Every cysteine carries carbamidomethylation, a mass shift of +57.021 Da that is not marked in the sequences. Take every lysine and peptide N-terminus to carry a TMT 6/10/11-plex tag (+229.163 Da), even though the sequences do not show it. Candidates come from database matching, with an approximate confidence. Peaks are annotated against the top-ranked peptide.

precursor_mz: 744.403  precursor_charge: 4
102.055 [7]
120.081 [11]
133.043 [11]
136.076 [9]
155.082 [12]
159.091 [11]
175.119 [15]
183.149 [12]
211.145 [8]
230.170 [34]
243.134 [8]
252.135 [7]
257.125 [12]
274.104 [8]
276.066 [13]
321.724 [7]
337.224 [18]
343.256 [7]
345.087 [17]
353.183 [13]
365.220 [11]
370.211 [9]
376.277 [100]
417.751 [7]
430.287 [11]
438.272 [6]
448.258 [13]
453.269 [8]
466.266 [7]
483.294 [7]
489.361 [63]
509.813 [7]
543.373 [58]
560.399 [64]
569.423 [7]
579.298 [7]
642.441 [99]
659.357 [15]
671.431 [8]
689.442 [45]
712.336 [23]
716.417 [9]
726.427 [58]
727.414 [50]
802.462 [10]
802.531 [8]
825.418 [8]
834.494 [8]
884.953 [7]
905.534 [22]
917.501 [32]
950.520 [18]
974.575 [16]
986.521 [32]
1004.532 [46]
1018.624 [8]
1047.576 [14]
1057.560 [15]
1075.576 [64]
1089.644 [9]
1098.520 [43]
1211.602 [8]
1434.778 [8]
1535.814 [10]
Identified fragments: y1 at 376.28, b4 at 642.44, y3 at 560.40, b8 at 1075.58, y2 at 489.36, b3 at 543.37, b7 at 1004.53, y4 at 689.44, tag ion at 230.17, b6 at 917.50, b7-H2O at 986.52, y16++ at 950.52, y7 at 974.58, b8-H2O at 1057.56, a8 at 1047.58, CD internal at 276.07, PI-CO internal at 183.15, PG internal at 155.08, PGPI internal at 365.22, Imm-C(cam) at 133.04, b2 at 430.29, y12 at 1535.81, LE internal at 243.13, y4-H2O at 671.43, y11 at 1434.78, DSA internal at 274.10, PI internal at 211.15, y5 at 802.53, Imm-E at 102.06, b1 at 343.26, PGP internal at 252.14, PGPIT internal at 466.27
Possible identities:
* LSLVCDSAPGPITMDLTGDLEALK, probability 99%
Modified residues: only the fixed ones | Explained intensity: 65% | Backbone bonds with an ion: 15 of 23 | Taxon: Felis catus | Precursor neutral mass: 2973.583 Da

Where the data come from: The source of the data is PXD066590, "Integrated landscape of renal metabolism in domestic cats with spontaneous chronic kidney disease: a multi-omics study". Species of origin: Felis catus. Enzymatic digestion was performed using trypsin. The mass spectrometer used for acquisition was Orbitrap Fusion Lumos.